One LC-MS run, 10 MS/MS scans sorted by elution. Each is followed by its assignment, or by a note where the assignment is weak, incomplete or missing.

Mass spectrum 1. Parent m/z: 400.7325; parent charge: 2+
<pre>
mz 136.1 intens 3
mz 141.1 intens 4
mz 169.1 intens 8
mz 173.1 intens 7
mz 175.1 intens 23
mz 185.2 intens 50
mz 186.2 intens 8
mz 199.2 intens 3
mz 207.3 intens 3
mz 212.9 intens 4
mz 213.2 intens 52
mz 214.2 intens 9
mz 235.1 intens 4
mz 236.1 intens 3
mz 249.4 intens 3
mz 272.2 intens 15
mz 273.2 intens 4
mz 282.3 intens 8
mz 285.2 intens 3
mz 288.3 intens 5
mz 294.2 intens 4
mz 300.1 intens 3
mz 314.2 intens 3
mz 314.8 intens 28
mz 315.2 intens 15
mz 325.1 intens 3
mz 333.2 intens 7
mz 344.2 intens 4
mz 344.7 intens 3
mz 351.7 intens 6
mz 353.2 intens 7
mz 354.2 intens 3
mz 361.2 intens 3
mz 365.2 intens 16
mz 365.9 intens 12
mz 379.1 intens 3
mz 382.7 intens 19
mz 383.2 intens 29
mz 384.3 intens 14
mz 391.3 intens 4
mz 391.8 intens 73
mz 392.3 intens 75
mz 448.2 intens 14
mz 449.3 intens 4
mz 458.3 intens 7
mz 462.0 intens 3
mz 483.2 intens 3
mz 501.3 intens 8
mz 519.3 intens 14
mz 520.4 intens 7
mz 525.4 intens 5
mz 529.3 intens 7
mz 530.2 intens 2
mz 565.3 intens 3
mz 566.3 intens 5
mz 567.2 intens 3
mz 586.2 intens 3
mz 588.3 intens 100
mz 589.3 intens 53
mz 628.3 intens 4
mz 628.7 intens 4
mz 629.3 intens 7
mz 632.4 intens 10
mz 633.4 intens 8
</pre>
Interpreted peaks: {"y5": 588.3, "precursor-H2O^2": 391.8, "b2": 213.2, "a2": 185.2, "b4-H2O or y3-NH3": 383.2, "y1": 175.1, "y2 or a3": 272.2, "b3-H2O": 282.3, "b5": 529.3, "b3": 300.1, "b5 M+1": 530.2}
Match: VLSTQPR
Match probability: 45%
Could also be: other, 55%

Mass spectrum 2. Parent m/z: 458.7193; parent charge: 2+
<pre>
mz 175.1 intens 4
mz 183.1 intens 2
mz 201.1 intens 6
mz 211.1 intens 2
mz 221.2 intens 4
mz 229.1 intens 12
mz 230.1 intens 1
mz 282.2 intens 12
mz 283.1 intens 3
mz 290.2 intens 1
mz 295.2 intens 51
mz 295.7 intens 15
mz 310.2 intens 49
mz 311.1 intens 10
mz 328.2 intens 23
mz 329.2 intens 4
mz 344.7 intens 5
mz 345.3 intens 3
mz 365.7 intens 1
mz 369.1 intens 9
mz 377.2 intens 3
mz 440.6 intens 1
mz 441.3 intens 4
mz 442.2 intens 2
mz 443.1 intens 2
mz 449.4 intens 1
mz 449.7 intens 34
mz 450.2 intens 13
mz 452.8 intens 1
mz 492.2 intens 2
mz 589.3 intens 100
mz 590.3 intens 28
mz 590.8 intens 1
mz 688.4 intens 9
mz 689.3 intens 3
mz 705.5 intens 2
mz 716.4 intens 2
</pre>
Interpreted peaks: {"y5": 589.3, "y5^2": 295.2, "b3-H2O": 310.2, "precursor-H2O^2": 449.7, "y5 M+1": 590.3, "b3": 328.2, "b2": 229.1, "y6": 688.4, "a2": 201.1, "y6^2": 344.7, "y1": 175.1, "y6 M+1": 689.3, "y3": 377.2, "y4": 492.2, "b2-H2O": 211.1, "y2": 290.2}
Match: EVVPDSDR
Match probability: 98%
Molecular formula: C37H61N11O16; Monoisotopic mass: 915.4298 Da; Mass error: -6.2 ppm; Cleavages seen: 6 of 7; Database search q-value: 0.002; Order not shown by the fragments: E1-V2

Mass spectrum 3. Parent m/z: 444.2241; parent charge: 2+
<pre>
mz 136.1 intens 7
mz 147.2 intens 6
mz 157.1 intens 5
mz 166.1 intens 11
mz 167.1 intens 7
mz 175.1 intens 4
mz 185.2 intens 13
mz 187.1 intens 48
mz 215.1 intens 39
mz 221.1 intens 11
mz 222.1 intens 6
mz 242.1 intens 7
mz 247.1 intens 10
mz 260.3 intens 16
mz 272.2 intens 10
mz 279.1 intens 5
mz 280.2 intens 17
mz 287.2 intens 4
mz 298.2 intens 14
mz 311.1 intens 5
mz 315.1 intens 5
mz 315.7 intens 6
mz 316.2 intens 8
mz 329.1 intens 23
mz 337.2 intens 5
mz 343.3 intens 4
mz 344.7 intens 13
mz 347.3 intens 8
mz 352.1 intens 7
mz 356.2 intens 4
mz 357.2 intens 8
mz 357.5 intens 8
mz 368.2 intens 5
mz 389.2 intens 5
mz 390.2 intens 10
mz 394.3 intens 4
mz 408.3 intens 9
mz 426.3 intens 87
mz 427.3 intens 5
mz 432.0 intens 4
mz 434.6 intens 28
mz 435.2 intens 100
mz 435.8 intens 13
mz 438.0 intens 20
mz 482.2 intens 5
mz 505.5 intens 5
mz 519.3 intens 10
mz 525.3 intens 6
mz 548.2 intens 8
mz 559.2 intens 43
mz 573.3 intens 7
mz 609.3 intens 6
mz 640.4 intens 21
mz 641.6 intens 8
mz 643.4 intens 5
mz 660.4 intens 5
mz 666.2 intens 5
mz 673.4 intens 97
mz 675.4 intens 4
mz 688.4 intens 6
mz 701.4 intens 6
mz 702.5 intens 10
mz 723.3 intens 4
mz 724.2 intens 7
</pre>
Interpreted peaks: {"precursor-H2O^2": 435.2, "y6": 673.4, "b4": 426.3, "a2": 187.1, "y5": 559.2, "b2": 215.1, "b3": 329.1, "y5^2": 280.2, "y2": 260.3, "b4-H2O": 408.3, "y3": 347.3, "y1": 147.2, "b3-H2O": 311.1, "b4 M+1": 427.3, "b7-H2O": 723.3}
Match: DVNPDSLK
Match probability: 80%
Could also be: other, 20%

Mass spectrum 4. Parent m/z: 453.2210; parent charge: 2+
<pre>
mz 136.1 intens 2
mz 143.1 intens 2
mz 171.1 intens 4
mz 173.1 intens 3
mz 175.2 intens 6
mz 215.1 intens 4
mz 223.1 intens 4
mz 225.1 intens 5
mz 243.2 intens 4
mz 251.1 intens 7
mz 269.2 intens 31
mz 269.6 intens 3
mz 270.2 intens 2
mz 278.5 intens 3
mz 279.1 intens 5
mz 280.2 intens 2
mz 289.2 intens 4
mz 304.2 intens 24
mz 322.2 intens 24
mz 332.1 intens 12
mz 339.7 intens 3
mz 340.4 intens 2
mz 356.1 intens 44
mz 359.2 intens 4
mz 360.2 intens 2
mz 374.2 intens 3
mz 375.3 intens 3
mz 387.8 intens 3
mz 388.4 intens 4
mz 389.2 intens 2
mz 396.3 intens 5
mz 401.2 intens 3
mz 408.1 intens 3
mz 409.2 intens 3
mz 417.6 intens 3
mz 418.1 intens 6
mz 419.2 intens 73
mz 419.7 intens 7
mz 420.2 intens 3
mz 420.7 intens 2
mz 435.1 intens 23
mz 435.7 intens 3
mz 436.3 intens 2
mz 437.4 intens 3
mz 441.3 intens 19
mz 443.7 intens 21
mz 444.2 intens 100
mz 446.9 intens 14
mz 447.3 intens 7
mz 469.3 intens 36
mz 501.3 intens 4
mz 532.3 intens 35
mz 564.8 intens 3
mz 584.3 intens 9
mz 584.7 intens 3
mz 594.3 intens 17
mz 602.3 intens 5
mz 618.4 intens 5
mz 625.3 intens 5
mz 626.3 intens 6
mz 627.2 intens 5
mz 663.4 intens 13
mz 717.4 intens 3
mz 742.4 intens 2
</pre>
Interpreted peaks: {"precursor-H2O^2": 444.2, "y3": 419.2, "b3-H2O": 356.1, "b4-H2O": 469.3, "y4": 532.3, "y2": 304.2, "y5": 663.4, "y5^2": 332.1, "b5-H2O": 584.3, "y1": 175.2, "b5": 602.3, "b2-H2O": 225.1, "a2": 215.1, "b2": 243.2, "y3-H2O": 401.2, "b3": 374.2}
Match: ELMLDER
Match probability: 95%
Molecular formula: C37H64N10O14S; Monoisotopic mass: 904.4324 Da; Mass error: -5.5 ppm; Cleavages seen: 5 of 6; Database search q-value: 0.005; Order not shown by the fragments: E1-L2

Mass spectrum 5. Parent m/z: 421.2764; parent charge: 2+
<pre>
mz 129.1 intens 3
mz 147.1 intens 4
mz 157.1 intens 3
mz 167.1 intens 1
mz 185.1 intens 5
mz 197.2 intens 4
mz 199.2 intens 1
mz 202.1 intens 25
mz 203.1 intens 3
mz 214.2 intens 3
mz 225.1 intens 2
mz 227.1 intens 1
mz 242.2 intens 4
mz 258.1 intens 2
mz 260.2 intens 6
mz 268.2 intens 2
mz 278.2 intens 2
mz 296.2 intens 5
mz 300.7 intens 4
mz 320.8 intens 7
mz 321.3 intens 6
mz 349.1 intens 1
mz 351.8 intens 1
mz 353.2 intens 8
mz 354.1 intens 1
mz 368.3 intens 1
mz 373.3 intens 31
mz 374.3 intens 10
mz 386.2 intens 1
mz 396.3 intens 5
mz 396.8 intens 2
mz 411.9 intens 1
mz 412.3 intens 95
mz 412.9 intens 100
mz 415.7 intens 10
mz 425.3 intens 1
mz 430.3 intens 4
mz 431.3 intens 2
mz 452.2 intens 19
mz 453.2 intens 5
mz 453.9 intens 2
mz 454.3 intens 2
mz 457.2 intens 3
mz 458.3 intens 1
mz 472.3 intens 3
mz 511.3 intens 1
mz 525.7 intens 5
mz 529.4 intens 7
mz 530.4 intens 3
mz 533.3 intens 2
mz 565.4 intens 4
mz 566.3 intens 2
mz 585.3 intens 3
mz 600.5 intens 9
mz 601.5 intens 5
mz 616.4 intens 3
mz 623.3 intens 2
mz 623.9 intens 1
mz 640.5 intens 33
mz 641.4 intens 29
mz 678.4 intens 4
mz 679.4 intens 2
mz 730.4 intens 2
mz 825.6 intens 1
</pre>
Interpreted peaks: {"precursor-H2O^2": 412.3, "y3": 373.3, "b5-NH3": 452.2, "y3 M+1": 374.3, "y6": 600.5, "b4-NH3": 353.2, "y5": 529.4, "y2": 260.2, "b5-NH3 M+1": 453.2, "b3-NH3": 296.2, "y6 M+1": 601.5, "y1": 147.1, "b6-NH3": 565.4, "b7-NH3": 678.4, "b2": 242.2, "y6^2": 300.7, "y4": 472.3, "y5 M+1": 530.4, "a2": 214.2, "y1-H2O": 129.1, "b2-NH3": 225.1, "b7-NH3 M+1": 679.4, "b4-NH3 M+1": 354.1}
Match: QLAGVILK
Match probability: 95%
Molecular formula: C39H72N10O10; Monoisotopic mass: 840.5433 Da; Mass error: -6.0 ppm; Cleavages seen: 6 of 7; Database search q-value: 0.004; Order not shown by the fragments: Q1-L2

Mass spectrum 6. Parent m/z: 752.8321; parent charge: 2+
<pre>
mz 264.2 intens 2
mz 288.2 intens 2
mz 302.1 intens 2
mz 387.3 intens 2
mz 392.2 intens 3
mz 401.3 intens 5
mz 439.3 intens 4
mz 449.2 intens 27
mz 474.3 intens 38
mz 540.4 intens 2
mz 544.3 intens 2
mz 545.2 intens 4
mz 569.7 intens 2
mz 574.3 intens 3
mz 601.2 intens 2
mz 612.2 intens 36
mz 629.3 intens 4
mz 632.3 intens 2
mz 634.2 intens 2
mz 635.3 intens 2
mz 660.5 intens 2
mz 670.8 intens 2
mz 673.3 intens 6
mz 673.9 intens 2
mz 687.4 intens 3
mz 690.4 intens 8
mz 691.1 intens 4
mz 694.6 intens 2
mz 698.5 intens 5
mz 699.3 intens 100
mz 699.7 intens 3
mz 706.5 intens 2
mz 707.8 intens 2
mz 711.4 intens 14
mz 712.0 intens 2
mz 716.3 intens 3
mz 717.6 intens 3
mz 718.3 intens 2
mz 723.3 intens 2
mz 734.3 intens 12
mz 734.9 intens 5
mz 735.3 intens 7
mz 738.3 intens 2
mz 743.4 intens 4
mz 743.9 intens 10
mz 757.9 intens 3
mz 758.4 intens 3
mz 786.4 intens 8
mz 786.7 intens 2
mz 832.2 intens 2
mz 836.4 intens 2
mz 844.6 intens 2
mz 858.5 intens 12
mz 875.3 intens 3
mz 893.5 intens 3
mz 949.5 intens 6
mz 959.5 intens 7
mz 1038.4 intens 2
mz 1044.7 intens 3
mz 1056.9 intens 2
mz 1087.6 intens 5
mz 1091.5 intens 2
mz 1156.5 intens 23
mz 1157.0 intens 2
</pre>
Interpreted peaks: nothing assigned
Match: unassigned

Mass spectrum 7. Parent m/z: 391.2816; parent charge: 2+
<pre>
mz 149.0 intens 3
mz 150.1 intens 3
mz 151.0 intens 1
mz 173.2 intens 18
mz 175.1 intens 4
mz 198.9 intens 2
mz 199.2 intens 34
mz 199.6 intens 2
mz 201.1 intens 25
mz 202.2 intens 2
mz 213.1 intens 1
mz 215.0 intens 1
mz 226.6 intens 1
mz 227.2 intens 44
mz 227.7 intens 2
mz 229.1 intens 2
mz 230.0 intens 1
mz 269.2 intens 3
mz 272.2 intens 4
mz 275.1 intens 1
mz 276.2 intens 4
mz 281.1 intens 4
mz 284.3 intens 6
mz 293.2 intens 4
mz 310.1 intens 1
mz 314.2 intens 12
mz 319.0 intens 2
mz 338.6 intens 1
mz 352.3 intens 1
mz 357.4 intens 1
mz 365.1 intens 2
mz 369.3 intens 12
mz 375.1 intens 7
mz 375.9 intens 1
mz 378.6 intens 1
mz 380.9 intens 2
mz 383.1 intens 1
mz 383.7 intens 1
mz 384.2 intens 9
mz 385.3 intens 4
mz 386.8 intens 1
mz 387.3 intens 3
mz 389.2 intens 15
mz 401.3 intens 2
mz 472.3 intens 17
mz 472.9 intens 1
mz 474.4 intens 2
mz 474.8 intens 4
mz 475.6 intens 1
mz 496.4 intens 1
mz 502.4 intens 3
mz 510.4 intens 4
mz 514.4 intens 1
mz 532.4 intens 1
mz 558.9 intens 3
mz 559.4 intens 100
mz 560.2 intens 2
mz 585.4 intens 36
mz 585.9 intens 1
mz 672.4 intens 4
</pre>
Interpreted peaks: nothing assigned
Match: no confident match

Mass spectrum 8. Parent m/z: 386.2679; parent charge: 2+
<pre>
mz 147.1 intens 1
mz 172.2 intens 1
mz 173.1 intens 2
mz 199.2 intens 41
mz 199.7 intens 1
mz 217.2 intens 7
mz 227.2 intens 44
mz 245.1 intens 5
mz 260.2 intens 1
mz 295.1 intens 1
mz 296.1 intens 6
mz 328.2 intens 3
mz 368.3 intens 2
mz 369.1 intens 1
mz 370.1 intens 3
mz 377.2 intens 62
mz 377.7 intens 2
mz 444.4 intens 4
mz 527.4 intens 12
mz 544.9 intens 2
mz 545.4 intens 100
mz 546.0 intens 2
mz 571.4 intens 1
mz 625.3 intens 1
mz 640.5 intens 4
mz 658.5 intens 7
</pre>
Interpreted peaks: {"y5": 545.4, "precursor-H2O^2": 377.2, "b2": 227.2, "a2": 199.2, "y5-H2O": 527.4, "y6": 658.5, "y4": 444.4, "y6-H2O": 640.5, "b3": 328.2, "y2": 260.2, "y1": 147.1}
Match: LLTLALK
Match probability: 85%
Could also be: other, 15%
Molecular formula: C37H70N8O9; Monoisotopic mass: 770.5266 Da; Mass error: -6.9 ppm; Cleavages seen: 5 of 6; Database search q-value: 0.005; Order not shown by the fragments: L4-A5

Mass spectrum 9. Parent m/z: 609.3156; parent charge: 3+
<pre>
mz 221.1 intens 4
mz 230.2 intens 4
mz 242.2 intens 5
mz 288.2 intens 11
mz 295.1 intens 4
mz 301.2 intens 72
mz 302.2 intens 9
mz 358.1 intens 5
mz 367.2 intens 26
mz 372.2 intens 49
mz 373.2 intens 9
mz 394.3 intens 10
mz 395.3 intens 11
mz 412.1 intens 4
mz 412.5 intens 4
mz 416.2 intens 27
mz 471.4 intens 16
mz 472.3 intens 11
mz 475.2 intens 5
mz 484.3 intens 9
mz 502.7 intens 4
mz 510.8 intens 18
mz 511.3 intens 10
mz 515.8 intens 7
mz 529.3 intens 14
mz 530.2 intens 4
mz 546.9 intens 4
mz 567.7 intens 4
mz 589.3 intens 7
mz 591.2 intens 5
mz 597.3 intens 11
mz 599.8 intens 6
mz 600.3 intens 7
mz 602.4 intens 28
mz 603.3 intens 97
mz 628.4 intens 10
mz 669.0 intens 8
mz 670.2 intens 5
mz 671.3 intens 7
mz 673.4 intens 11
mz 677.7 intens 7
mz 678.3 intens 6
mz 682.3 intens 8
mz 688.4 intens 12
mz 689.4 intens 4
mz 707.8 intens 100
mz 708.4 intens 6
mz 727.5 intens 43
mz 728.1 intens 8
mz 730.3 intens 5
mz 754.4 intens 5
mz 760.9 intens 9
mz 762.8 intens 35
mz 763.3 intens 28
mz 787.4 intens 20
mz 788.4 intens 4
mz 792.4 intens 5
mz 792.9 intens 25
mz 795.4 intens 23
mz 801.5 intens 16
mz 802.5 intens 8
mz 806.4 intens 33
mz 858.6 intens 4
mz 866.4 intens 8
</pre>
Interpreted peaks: nothing assigned
Match: no confident match

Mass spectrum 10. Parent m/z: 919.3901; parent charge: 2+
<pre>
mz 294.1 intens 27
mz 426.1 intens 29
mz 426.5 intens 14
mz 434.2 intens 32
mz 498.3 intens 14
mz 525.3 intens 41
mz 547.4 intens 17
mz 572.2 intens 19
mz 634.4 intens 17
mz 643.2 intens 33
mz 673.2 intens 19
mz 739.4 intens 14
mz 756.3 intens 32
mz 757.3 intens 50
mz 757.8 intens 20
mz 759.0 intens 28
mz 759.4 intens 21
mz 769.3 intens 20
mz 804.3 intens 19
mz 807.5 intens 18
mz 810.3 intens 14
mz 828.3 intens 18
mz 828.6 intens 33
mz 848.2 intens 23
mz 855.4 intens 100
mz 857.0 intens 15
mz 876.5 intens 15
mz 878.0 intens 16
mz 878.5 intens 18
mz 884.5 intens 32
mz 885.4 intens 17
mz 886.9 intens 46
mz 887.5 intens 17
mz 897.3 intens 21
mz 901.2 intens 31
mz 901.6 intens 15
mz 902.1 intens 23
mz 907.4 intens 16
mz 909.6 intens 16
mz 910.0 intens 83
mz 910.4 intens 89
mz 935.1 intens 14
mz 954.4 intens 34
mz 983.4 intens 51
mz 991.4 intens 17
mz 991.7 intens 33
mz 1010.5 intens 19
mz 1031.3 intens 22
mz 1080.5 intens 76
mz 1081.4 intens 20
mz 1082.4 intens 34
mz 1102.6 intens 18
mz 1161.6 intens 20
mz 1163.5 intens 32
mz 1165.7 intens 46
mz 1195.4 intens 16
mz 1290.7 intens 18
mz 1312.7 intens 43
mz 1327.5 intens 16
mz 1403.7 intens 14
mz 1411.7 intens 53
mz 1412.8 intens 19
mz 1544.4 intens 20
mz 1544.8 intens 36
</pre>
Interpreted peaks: nothing assigned
Match: not identified

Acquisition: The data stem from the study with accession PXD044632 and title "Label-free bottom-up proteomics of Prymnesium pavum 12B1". Material from Prymnesium parvum was analysed. Recorded for this sample: strain: 12B1; material: lyophilized cell pellet; extract: tryptic peptides (urea/SDS lysate). Proteins were cut into peptides with trypsin. The peptide ions were fragmented by CID; the mass spectrometer was Orbitrap Fusion. Expect fragment mass errors of up to 0.5 m/z.